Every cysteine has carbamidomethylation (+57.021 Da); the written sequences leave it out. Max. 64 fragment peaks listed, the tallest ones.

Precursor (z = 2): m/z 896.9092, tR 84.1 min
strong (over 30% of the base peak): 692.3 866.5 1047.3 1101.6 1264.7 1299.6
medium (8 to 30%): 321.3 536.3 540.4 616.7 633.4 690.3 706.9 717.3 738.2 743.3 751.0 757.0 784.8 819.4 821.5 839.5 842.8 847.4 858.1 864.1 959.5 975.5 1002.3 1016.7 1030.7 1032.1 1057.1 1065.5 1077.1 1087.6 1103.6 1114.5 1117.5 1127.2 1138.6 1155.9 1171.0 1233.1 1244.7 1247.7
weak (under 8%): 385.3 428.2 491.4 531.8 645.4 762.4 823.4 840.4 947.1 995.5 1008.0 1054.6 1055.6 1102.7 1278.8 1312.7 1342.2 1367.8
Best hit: ADDKVYPGEQYTYML
Confidence in the match: 0.99
Not ruled out: -
Mods: none | Elemental formula: C81H117N17O27S | Calculated monoisotopic mass: 1791.8026 Da | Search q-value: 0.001 | From protein: Ceruloplasmin (CP, P00450) | Location: 145-159 | Specificity: one end was not made by the enzyme | Residues whose order the peaks leave open: A1-V5, P7-E9, Y11-T12, Y13-L15
Peaks accounted for: 690.3 = y5, 692.3 = b6, 975.5 = b9, 1101.6 = y9, 1102.7 = y9 isotope, 1103.6 = b10, 1264.7 = y10, 1367.8 = b12

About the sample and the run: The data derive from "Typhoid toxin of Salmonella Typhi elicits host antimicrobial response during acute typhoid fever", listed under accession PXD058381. Taxon: Homo sapiens. The sample: material: blood plasma, immunodepleted of 14 abundant proteins. Digestion was done with trypsin. Data were collected with CID fragmentation on LTQ Orbitrap Elite. Fragments were measured at unit resolution, so match them within 0.5 m/z.